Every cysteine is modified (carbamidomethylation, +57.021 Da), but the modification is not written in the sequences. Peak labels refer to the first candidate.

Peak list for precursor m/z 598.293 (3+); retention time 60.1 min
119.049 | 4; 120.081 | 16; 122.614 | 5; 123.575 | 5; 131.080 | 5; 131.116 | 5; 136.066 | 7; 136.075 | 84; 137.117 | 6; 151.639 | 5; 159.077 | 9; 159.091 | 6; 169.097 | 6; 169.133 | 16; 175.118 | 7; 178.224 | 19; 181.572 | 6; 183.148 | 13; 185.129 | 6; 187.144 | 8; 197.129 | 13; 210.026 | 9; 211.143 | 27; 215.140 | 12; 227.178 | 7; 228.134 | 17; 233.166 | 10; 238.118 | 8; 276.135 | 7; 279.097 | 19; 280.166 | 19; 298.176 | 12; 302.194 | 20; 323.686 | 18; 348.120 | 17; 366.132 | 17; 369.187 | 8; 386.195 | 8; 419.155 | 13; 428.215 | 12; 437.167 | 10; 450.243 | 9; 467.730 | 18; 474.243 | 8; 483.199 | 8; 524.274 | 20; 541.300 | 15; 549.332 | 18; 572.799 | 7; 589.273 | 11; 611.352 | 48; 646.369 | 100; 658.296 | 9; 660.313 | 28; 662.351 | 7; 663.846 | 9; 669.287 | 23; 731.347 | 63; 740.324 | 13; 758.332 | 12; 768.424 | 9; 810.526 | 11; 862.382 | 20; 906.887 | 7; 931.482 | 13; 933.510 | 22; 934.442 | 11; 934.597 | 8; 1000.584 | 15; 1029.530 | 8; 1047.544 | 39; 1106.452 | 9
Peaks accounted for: 302.19 y2 +FK[Label:13C(6)15N(2)], 474.24 y4 +GD, 589.27 y5 +D, 660.31 y6 +A, 731.35 y7 +A, 862.38 y8 +M, 228.13 b2 +LN, 541.30 b5 +LEA, 768.42 b7 +IN, 931.48 b8 +Y, 137.12 y1-H2O, 524.27 b5-NH3, 428.22 internal NLEA, 120.08 imm. F, 136.08 imm. Y
ID: LNLEAINYMAADGDFK[Label:13C(6)15N(2)] - near certain
Formula: C73[13C]6H121N17[15N]2O26S
Share of listed intensity explained: 31%
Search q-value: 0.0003
Species: Homo sapiens
Neutral mass: 1791.857 Da
Order taken from the database: L1-N2, L3-A5, I6-N7, G13-D14, F15-K16

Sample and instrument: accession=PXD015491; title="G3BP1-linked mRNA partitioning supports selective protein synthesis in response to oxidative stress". Sample: Homo sapiens. Conditions of this sample: strain: PC-3; material: cells; extract: streptavidin pull-down of APEX-biotinylated proteins; silac mix: light empty-vector APEX control and heavy APEX-G3BP1. The protease used was trypsin. Instrument: Orbitrap Fusion Lumos; fragmentation: HCD.